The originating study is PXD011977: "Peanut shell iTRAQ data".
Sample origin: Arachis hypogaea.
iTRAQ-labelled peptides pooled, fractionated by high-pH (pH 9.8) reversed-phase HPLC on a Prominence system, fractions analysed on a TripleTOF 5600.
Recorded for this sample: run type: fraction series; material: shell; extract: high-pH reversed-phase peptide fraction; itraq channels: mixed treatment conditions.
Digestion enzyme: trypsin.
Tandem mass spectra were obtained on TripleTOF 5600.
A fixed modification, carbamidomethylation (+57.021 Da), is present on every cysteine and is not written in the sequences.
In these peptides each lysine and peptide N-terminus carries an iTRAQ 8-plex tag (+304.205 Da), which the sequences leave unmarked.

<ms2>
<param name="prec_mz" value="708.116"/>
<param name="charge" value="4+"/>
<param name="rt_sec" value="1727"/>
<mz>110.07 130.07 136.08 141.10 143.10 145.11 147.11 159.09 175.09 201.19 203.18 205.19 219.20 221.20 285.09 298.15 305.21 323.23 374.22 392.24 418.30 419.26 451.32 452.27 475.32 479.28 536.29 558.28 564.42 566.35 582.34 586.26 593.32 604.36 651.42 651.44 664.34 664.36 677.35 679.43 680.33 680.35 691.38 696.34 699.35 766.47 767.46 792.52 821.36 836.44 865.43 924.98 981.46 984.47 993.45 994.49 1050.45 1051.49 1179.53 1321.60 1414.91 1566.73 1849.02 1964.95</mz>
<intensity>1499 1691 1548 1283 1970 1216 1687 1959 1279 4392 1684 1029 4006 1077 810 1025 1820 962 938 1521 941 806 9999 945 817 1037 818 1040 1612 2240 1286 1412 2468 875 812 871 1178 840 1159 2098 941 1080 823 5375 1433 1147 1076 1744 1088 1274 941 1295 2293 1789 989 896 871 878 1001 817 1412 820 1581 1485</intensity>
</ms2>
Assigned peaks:
y1 +K: 451.32
y3 +SI: 651.44
b1 +S: 392.24
b2 +S: 479.28
b3 +N: 593.32
b4 +S: 680.35
b6 +WD: 981.46
b11: 1566.73
b15: 1964.95
y8-H2O^2: 566.35
int PSYTH: 586.26
int PSYTHI: 699.35
immonium H: 110.07
immonium W: 159.09
Suggested sequence: SSNSWDPSYTHIGIDVNSIK via the M+1 peak (0.60); else SSNSWDPSYTHIGIDVN(deam)SIK (0.30)
Protein: Legume lectin domain-containing protein (Ahy_A09g041451, A0A445BCT0)